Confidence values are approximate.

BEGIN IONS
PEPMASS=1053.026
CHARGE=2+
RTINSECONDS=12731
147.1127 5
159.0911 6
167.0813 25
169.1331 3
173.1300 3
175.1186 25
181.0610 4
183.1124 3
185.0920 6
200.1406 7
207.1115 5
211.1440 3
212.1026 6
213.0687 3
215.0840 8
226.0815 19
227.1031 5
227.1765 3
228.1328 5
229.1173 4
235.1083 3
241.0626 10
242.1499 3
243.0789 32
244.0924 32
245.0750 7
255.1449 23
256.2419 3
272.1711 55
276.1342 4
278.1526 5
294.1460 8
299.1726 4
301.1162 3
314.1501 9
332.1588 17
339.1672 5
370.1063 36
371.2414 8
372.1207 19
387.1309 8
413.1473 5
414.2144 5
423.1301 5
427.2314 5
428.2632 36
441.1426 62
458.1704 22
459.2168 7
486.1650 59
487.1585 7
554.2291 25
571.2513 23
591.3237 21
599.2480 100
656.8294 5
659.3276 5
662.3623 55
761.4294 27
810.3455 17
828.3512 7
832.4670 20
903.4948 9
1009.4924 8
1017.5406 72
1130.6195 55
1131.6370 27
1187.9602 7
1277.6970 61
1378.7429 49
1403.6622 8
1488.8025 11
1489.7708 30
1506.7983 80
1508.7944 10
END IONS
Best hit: [-17.0265]-QMENIQTFLNAAVAYGVPR
Confidence in the match: 99%
PTMs: cyclisation to pyroglutamate on the N-terminus; Chemical formula: C94H145N25O28S; Explained intensity: 72%; Bonds covered: 17 of 18; Protein: Calponin (G4LUS0); Position in protein: 95-113; Protein's organism: Schistosoma mansoni; Neutral mass: 2104.037 Da; Order taken from the database: Q1-M2
Fragment matches: [(175.1186, "y1"), (200.1406, "int NI-CO"), (207.1115, "int AY-CO"), (215.0840, "a2"), (226.0815, "int EN-H2O"), (228.1328, "int NI"), (235.1083, "int AY"), (242.1499, "int IQ"), (243.0789, "b2"), (244.0924, "int EN"), (255.1449, "y2-NH3"), (272.1711, "y2"), (299.1726, "int LNA"), (371.2414, "y3"), (372.1207, "b3"), (428.2632, "y4"), (458.1704, "a4"), (486.1650, "b4"), (571.2513, "a5"), (591.3237, "y5"), (599.2480, "b5"), (662.3623, "y6"), (761.4294, "y7"), (810.3455, "b7-H2O"), (828.3512, "b7"), (832.4670, "y8"), (903.4948, "y9"), (1017.5406, "y10"), (1130.6195, "y11"), (1277.6970, "y12"), (1378.7429, "y13"), (1488.8025, "y14-H2O"), (1489.7708, "y14-NH3"), (1506.7983, "y14")]

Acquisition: The sample analysed here came from Schistosoma mansoni. Sample conditions: material: male head; time: adult, 45 days after mouse infection; sex: male. Peptides were generated by digestion with trypsin.